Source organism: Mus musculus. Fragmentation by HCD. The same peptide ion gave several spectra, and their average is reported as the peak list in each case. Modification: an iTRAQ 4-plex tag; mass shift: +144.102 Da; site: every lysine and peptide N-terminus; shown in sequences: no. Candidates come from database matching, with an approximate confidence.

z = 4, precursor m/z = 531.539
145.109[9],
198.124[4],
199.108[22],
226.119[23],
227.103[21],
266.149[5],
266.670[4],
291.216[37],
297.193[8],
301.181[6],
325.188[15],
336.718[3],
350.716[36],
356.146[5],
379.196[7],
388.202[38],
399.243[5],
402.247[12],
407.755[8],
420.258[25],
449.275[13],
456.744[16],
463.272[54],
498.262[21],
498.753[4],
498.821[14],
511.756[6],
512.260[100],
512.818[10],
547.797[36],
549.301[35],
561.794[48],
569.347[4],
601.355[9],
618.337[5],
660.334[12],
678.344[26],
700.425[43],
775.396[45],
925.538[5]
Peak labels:
| m/z | ion |
|---|---|
| 512.260 | b6²⁺ |
| 463.272 | b6-H3PO4²⁺ |
| 561.794 | b7²⁺ |
| 775.396 | y5 |
| 700.425 | b4-H3PO4 |
| 388.202 | y5²⁺ |
| 291.216 | y1 |
| 350.716 | b4-H3PO4²⁺ |
| 549.301 | y3 |
| 678.344 | y4 |
| 420.258 | y2 |
| 226.119 | internal-PQ |
| 199.108 | internal-PE-CO |
| 227.103 | internal-PE |
| 325.188 | internal-VPQ |
| 660.334 | y4-H2O |
| 402.247 | y2-H2O |
| 601.355 | b3-H3PO4 |
| 145.109 | intact tag |
| 379.196 | y5-H2O²⁺ |
| 301.181 | b3-H3PO4²⁺ |
| 356.146 | internal-PEE |
| 925.538 | b6-H3PO4 |
| 618.337 | b8²⁺ |
| 266.149 | y3-H2O²⁺ |
| 399.243 | b5-H3PO4²⁺ |
| 266.670 | b2²⁺ |
| 569.347 | b8-H3PO4²⁺ |
| 198.124 | internal-PQ-CO |
ID: KDS(ph)VPQVLLPEEEK 99%
Modifications: phosphorylation on S3
Molecular formula: C83[13C]9H156N20[15N]3O31P
Calculated monoisotopic mass: 2122.1288 Da
Explained intensity: 83%
Bonds covered: 9 of 13
Species: Mus musculus
Order not shown by the fragments: K1-D2, S3-Q6